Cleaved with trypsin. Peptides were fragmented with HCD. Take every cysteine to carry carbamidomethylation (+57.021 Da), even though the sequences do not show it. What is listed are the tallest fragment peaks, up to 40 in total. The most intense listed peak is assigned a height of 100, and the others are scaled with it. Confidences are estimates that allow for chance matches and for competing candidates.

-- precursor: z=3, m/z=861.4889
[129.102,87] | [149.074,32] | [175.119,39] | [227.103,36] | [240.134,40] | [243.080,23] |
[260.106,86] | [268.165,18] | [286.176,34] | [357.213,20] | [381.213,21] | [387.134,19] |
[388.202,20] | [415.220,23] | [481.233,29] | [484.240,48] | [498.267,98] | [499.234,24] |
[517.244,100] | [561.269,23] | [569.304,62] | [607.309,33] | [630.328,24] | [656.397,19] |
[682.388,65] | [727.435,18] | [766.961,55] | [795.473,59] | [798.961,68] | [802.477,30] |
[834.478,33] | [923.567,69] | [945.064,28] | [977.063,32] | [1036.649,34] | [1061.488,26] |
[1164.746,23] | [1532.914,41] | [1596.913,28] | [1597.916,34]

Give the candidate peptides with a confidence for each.
MQKEITALAPSTM(+15.99)KIKIIAPPER
Confidence: 99%

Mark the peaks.
175.119,y1
227.103,int(PE)
243.080,b2-NH3
260.106,b2
268.165,int(ITA-H2O)
286.176,int(ITA)
357.213,int(TALA)
388.202,b3
415.220,int(EITA)
498.267,y4
499.234,b4-H2O
517.244,b4
561.269,int(PSTM(+15.99)K)
569.304,y5
630.328,b5
656.397,y11++
682.388,y6
766.961,y14-CH4SO++
795.473,y7
798.961,y14++
802.477,y15-CH4SO++
834.478,y15++
923.567,y8
945.064,y18-CH4SO++
977.063,y18++
1036.649,y9
1164.746,y10
1532.914,y14-CH4SO
1596.913,y14
1597.916,y14 13C

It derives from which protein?
Actin, cytoplasmic 2 (ACTG1, P63261), residues 313 to 335 (other genes whose proteins hold it: 5).

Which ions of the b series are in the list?
b2, b3, b4 and b5.